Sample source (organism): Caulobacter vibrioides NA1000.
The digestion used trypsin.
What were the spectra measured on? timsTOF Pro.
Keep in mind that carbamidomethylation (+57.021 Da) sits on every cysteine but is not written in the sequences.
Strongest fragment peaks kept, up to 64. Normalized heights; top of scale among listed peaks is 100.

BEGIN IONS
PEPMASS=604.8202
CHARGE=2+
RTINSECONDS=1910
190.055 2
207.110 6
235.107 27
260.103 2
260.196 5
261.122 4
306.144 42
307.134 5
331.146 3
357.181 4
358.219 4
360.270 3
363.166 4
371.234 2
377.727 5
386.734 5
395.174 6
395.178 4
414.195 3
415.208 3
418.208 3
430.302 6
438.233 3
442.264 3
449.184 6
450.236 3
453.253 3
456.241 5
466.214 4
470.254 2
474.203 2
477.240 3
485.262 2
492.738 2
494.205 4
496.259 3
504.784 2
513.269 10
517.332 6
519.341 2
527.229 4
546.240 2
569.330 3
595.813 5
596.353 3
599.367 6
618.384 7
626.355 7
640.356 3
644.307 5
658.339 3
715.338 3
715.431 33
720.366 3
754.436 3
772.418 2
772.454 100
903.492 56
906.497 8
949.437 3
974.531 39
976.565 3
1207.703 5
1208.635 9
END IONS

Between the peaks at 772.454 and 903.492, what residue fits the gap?
Observed 131.038, residue mass 131.040, matched to methionine (M).

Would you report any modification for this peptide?
The answer is no.

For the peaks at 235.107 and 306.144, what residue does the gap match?
The interval measures 71.037 and matches alanine (A), residue mass 71.037.

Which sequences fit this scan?
AYAMGPTSAVLK (near certain)

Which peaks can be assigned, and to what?
207.110 is a2, 235.107 is b2, 260.103 is AMG internal, 260.196 is y2, 306.144 is b3, 358.219 is y7^2, 377.727 is y8-H2O^2, 386.734 is y8^2, 430.302 is y4, 456.241 is PTSAV internal, 466.214 is a5, 494.205 is b5, 517.332 is y5, 569.330 is PTSAVL internal, 595.813 is parent-H2O^2, 618.384 is y6, 715.431 is y7, 754.436 is y8-H2O, 772.454 is y8, 903.492 is y9, 949.437 is b10, 974.531 is y10, 1208.635 is parent

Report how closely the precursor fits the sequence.
-1.0 ppm, based on a calculated m/z of 604.8208.